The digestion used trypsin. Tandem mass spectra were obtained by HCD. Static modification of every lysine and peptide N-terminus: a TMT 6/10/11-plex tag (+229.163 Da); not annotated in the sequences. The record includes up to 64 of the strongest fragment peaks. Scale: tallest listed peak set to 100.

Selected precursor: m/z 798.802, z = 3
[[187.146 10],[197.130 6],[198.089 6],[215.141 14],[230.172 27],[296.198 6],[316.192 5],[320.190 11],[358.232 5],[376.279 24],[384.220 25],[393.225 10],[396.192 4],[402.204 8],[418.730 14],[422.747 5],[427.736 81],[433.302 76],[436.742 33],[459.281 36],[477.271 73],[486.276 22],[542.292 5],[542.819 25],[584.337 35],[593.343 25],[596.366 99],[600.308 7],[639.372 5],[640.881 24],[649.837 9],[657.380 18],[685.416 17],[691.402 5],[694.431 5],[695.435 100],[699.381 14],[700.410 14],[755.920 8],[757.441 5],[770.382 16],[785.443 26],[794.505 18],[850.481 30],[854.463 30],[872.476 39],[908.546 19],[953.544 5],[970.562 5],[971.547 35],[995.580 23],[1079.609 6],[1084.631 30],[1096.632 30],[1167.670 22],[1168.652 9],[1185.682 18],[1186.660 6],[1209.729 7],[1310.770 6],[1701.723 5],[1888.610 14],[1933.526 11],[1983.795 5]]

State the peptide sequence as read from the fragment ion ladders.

For the precursor at m/z 798.802 in charge state 3+, the neutral mass is 2393.384 Da.

We read the y series from the C-terminus, starting from water plus a proton (19.018):
y1 376.279: +357.261 = K(+229.16)
y2 433.302: +57.023 = G
y3 596.366: +163.064 = Y
y4 695.435: +99.069 = V
y5 794.505: +99.070 = V
y6 908.546: +114.041 = N
y7 995.580: +87.034 = S
y8 1096.632: +101.052 = T
y10 1310.770: +214.138 = perhaps L/I + T (order unknown)
From the last y ion to the intact peptide (MH+): 1083.62 = a gap (residues unknown)

b ions read from the N-terminal end; the starting point is a proton (1.007):
b? 358.232: +357.225 = perhaps Q, or A + G, after taking off the terminal +229.16 (order unknown)
b? 459.281: +101.049 = T
b? 657.380: +198.099 = perhaps P + T (order unknown)
b? 785.443: +128.063 = Q
b? 872.476: +87.033 = S
b? 971.547: +99.071 = V
b? 1084.631: +113.084 = L/I
b? 1185.682: +101.051 = T

Between the cleavages of b 1185.682 and y 1096.632, by the precursor mass: 113.08 = L/I

Sequence with mass gaps: <357.225>T<198.099>QSVLTLTSNVVYGK. L stands for leucine or isoleucine, which have the same mass.

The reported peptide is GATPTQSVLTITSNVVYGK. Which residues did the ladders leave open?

[+229.1629]-GA accounts for the 357.225 gap (calc. 357.222).
PT accounts for the 198.099 gap (calc. 198.100).
Calculated mass 2393.357 Da; observed 2393.384 Da.

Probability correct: 0.99
Peak identities: LT-CO internal at 187.146; LT-H2O internal at 197.130; LT internal at 215.141; intact tag at 230.172; TIT internal at 316.192; b2 at 358.232; y1 at 376.279; TSNV internal at 402.204; y2 at 433.302; b3 at 459.281; y3 at 596.366; b5-H2O at 639.372; b5 at 657.380; y4 at 695.435; b6 at 785.443; y5 at 794.505; b7-H2O at 854.463; b7 at 872.476; y6 at 908.546; b8 at 971.547; y7 at 995.580; y8-NH3 at 1079.609; b9 at 1084.631; y8 at 1096.632; b10-H2O at 1167.670; b10-NH3 at 1168.652; b10 at 1185.682; y10 at 1310.770